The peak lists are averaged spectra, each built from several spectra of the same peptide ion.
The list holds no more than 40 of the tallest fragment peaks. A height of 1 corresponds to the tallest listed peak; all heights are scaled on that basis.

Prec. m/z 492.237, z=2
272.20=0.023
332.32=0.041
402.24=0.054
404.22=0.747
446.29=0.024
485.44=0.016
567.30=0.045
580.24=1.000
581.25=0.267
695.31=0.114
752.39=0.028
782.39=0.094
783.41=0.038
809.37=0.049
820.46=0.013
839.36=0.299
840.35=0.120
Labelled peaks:
- y5, 580.24
- y7, 782.39
- b3, 404.22
- b4, 567.30
- b6, 752.39
- b7, 809.37
- y6 or b5, 695.31
- y5 M+1, 581.25
- y7 M+1, 783.41
Best candidate: (+144.10)-GSDYQGGR, 99%
Theoretical neutral mass: 982.4590 Da
Matched intensity: 80%
Residues whose order the peaks leave open: S2-D3, Q5-G6

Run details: The sample was prepared from Arabidopsis thaliana. The peptide ions were fragmented by CID. Expect fragment mass errors of up to 0.5 m/z.